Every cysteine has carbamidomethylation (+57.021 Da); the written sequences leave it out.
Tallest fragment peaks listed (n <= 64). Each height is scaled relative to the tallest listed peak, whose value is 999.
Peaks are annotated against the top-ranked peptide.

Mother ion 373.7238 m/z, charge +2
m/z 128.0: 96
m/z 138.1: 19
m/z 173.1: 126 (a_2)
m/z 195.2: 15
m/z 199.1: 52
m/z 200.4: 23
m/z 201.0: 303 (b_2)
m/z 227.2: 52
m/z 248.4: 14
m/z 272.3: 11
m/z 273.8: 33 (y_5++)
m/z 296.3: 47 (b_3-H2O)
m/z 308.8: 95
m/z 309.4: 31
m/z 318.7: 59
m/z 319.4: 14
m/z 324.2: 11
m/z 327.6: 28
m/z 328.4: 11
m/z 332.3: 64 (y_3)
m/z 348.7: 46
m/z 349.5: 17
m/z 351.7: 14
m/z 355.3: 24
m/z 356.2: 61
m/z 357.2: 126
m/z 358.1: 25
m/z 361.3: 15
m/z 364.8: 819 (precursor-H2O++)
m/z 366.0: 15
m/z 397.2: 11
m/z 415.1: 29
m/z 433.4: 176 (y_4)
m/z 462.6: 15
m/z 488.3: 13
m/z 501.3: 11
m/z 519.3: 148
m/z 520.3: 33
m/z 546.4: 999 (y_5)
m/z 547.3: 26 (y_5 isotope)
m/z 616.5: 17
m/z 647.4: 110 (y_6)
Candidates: {"VTITANK": "95%"}
Modifications: none
Calculated monoisotopic mass: 745.4334 Da
Mass error: -0.5 ppm
Explained intensity: 70%
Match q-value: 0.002
Residues the ladder does not order: A5-K7

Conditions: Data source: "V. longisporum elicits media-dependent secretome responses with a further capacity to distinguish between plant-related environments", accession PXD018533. The sample was taken from Verticillium longisporum. Conditions of this sample: strain: Vl43; material: culture supernatant (exoproteome); medium: simulated xylem medium; time: 4 days in test medium after 4 days pre-culture. The protease used was trypsin. The instrument was LTQ Orbitrap Velos, and the fragmentation method was CID. MS2 resolution: low (0.5 m/z tolerance).